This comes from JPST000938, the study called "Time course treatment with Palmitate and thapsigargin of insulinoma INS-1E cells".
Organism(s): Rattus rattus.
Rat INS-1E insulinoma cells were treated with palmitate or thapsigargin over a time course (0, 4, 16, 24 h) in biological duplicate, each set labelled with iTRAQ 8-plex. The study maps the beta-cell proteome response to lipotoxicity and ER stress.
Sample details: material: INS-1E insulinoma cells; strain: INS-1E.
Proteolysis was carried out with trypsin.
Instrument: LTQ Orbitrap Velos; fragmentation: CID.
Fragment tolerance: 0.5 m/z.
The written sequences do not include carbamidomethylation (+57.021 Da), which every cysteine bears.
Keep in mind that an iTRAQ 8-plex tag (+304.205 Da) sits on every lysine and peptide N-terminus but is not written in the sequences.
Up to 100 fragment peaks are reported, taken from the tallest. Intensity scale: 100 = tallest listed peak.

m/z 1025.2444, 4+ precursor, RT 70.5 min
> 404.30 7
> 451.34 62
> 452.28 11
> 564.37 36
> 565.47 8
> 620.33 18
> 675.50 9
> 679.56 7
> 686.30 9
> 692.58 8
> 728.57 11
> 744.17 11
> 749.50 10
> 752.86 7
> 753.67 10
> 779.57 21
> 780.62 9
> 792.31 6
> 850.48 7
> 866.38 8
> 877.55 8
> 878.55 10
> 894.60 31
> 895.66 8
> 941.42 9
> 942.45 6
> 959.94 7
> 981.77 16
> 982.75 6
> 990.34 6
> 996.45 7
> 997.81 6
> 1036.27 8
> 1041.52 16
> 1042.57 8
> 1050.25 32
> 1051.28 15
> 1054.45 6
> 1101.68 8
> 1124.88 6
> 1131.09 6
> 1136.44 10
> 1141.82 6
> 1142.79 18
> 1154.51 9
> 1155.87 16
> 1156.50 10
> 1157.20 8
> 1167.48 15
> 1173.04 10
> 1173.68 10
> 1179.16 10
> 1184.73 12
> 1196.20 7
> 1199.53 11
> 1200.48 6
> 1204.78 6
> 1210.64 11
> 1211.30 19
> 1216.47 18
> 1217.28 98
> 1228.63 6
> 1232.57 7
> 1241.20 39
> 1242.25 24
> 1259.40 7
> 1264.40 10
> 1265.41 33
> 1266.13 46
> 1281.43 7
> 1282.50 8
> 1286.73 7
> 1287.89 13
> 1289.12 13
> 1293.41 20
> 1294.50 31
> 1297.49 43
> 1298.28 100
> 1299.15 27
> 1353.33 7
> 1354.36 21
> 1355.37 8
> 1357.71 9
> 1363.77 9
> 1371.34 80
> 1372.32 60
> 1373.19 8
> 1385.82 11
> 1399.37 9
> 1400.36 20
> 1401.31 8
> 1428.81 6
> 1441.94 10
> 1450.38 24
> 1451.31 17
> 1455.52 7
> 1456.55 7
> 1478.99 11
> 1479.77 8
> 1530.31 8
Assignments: 404.30: b1; 451.34: y1; 452.28: y1 iso1; 564.37: y2; 565.47: y2 iso1; 620.33: b3; 675.50: y3-NH3; 679.56: y10^2+; 692.58: y3; 749.50: b4; 752.86: y11^2+; 779.57: y4; 780.62: y4 iso1; 850.48: b5; 877.55: y5-NH3; 894.60: y5; 895.66: y5 iso1; 1041.52: y6; 1042.57: y6 iso1; 1050.25: b16^2+; 1136.44: b8-H2O; 1142.79: y18^2+ or y7; 1154.51: b8; 1155.87: b18^2+; 1184.73: b19^2+; 1199.53: y8; 1200.48: y8 iso1; 1241.20: b20^2+; 1297.49: b21^2+; 1357.71: y10; 1371.34: b22^2+; 1450.38: b24^2+; 1455.52: b11; 1456.55: b11 iso1; 1478.99: b25^2+
Possible peptides:
#1 VTDETSGCSLTCAQFHPDGLIFGTGTM[Oxidation]DSQIK (confident)
Modified residues: oxidation on M27 | Mass error: -3.8 ppm | Bond coverage: 20 of 31 | Protein match: Pre-mRNA-processing factor 19 (Prpf19, Q9JMJ4) | Protein positions: 344-375 | Measured neutral mass: 4096.948 Da